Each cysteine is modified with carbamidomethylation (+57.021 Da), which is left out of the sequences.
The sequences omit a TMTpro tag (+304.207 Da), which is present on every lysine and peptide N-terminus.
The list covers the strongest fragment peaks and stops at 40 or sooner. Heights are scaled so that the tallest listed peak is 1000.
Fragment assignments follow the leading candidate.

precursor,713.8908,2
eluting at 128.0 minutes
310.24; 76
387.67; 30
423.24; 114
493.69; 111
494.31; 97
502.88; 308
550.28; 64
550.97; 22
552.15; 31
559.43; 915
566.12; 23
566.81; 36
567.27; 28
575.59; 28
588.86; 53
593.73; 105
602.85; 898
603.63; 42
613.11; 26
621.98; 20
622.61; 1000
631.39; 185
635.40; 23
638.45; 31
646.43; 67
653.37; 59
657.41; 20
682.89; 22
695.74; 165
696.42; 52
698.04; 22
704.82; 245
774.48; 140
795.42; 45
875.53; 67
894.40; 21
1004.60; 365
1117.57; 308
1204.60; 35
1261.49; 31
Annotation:
  310.24 y3 +SGF
  423.24 y4 +L
  552.15 y5 +E
  653.37 y6 +T
  894.40 y8 +LQ
  646.43 b3 +DLL
  774.48 b4 +Q
  875.53 b5 +T
  1004.60 b6 +E
  1117.57 b7 +L
  1204.60 b8 +S
  635.40 y6-18
  704.82 precursor-18^2
Hits:
1. DLLQTELSGF (99%)
Chemical formula: C58[13C]7H104N12[15N]2O21
Monoisotopic mass: 1425.7676 Da
Intensity explained: 26%
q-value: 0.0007
Protein match: Protein S100-A1 (S100a1, P56565)
Position in protein: 36-45
Protein's organism: Mus musculus
Neutral mass: 1425.767 Da
Cleavage: one end was not made by the enzyme
Order not shown by the fragments: D1-L2, G9-F10

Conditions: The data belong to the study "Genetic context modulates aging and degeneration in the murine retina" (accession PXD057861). The sample originates from Mus musculus. The sample: material: retina; mixed conditions: nine mouse strains at 4, 12 and 18 months, both sexes, plus pooled carrier channel. Protease used: trypsin. Fragmentation was carried out by CID, with Orbitrap Eclipse as the instrument. The fragment scans are low resolution (about ±0.5 m/z).